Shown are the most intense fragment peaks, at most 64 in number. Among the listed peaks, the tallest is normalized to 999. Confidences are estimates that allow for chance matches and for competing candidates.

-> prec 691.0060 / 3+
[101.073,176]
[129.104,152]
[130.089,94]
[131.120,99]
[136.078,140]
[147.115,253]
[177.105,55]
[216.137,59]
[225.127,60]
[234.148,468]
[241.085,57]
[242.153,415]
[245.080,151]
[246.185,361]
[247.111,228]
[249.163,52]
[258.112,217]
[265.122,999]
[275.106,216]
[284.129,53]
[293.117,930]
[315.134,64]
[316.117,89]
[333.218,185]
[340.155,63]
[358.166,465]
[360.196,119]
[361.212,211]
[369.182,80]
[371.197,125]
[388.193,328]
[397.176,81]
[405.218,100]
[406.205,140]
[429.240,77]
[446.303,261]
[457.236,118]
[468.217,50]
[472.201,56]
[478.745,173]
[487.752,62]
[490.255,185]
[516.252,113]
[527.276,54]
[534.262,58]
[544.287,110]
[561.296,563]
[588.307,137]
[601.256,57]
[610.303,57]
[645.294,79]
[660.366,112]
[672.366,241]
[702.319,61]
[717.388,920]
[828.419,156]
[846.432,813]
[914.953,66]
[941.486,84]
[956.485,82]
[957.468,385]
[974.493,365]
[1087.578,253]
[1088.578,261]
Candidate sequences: unassigned

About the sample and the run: The digestion used trypsin. Fragmentation by HCD; spectra measured on Q Exactive HF-X.